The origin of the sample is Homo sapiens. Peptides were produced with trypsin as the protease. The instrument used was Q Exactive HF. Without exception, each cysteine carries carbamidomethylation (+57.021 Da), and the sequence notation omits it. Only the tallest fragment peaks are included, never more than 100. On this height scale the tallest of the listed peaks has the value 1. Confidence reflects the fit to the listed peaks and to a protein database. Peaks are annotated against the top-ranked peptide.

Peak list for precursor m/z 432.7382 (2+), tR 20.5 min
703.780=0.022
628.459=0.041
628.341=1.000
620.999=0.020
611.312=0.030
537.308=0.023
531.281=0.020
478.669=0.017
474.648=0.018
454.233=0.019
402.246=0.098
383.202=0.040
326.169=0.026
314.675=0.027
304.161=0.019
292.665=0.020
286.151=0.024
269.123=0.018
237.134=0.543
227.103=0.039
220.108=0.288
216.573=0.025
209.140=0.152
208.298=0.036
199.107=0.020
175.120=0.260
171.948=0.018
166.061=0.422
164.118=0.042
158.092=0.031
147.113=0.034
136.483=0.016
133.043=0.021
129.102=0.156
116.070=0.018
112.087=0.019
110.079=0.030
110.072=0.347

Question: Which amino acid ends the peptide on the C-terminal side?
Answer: Arginine (R).

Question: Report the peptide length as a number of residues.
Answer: Number of residues: 7.

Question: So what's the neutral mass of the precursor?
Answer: 863.462 Da. Working: subtract the proton mass 1.00728 from the m/z, then multiply by 2.

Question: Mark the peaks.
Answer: y(1) at 175.120, y(3) at 402.246, y(4) at 531.281, y(5) at 628.341, y(5)^2 at 314.675, y(6)^2 at 383.202, b(2) at 237.134, y(1)-NH3 at 158.092, y(2)-NH3 at 286.151, y(5)-NH3 at 611.312, a(2) at 209.140, internal PE-CO at 199.107, internal PE at 227.103, internal PEV at 326.169, internal PEVQ at 454.233, immonium H at 110.072, immonium R-NH3 at 112.087

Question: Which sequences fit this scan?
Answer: VHPEVQR
Chance of being right: 0.98

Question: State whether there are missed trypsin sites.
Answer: No site was missed.

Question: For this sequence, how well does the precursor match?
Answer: Compared with the calculated m/z (432.7380), the error amounts to +0.6 ppm.